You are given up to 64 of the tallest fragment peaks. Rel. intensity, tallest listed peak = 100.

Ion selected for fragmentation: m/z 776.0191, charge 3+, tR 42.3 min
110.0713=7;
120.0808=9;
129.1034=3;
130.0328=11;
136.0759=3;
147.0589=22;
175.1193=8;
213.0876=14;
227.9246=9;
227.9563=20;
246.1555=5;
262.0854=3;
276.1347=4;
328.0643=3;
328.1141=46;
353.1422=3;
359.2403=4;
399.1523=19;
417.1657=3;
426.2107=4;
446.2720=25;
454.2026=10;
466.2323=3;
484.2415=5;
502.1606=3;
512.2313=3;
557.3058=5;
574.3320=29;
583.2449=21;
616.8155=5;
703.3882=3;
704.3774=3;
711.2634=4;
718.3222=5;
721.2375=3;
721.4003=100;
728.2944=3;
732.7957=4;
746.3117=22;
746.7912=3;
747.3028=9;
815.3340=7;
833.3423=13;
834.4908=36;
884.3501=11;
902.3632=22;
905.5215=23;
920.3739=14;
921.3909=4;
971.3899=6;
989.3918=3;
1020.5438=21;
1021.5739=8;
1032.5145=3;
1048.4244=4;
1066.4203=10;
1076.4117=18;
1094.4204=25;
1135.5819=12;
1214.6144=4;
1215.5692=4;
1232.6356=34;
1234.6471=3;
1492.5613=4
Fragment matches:
110.0713: Imm-H
120.0808: Imm-F
136.0759: Imm-Y
175.1193: y1
213.0876: int(PD)
246.1555: y2
262.0854: int(SC[+71.0371])
276.1347: int(FQ)
328.1141: int(PDD)
359.2403: y3
399.1523: int(PDDA)
426.2107: a5
446.2720: y4
454.2026: b5
502.1606: int(C[+71.0371]PDD)
512.2313: int(PDDAI)
557.3058: y5-NH3
574.3320: y5
583.2449: b6
616.8155: y11++
703.3882: y6-H2O
704.3774: y6-NH3
711.2634: b13++
721.4003: y6
728.2944: b7-H2O
746.3117: b7
746.7912: b14++
815.3340: b8-H2O
833.3423: b8
834.4908: y7
902.3632: b9-H2O
905.5215: y8
920.3739: b9
1020.5438: y9
1066.4203: a10
1076.4117: b10-H2O
1094.4204: b10
1135.5819: y10
1214.6144: y11-H2O
1232.6356: y11
1492.5613: b14
Leading candidate: SGTAHEYSSC[+71.0371]PDDAIFQSLAR (fairly high)
Theoretical neutral mass: 2325.0332 Da; Share of listed intensity explained: 80%; Measured neutral mass: 2325.035 Da

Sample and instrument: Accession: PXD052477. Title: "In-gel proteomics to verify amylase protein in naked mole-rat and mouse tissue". The study covers Mus musculus and Heterocephalus glaber. Recorded for this sample: extract: in-gel tryptic digest. Cleavage enzyme: trypsin. The measurements used Orbitrap Exploris 480 as the mass spectrometer and HCD for fragmentation.